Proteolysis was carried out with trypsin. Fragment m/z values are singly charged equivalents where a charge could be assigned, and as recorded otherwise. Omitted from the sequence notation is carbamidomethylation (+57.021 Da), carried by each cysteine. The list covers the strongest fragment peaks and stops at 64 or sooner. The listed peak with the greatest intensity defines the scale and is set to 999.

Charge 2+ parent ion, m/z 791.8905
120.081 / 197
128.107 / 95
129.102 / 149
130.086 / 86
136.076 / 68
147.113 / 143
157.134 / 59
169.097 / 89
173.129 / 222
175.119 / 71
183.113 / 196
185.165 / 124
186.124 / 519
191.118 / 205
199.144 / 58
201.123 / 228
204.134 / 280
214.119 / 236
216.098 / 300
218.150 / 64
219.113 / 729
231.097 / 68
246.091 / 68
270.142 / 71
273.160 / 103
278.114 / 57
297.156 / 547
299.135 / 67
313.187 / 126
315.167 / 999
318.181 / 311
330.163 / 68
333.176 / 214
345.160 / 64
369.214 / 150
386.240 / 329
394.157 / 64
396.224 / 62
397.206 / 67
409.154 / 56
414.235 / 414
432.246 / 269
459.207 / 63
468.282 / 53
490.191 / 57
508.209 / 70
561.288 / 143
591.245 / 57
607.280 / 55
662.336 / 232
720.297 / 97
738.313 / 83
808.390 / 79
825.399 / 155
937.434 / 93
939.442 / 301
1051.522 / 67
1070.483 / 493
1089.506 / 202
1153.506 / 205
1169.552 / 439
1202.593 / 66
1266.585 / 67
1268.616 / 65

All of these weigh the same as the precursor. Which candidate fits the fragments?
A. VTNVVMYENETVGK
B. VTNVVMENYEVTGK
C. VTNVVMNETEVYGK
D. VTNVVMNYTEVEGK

D
Ion matches (b and y): 9 for A, 9 for B, 10 for C and 14 for D.

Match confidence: firm
Annotation: y1-18 = 129.102; y1-17 = 130.086; imm Y = 136.076; y1 = 147.113; a2 = 173.129; b2-18 = 183.113; y2-18 = 186.124; internal-VV = 199.144; b2 = 201.123; y2 = 204.134; internal-NV = 214.119; internal-TN = 216.098; internal-TE = 231.097; internal-MN = 246.091; internal-NY = 278.114; b3-18 = 297.156; internal-NVV = 313.187; b3 = 315.167; y3 = 333.176; internal-VMN = 345.160; a4 = 386.240; b4-18 = 396.224; b4-17 = 397.206; internal-MNY = 409.154; b4 = 414.235; y4 = 432.246; internal-TEVE = 459.207; y5 = 561.288; y6 = 662.336; y7 = 825.399; y8 = 939.442; y9 = 1070.483; y10 = 1169.552; y11 = 1268.616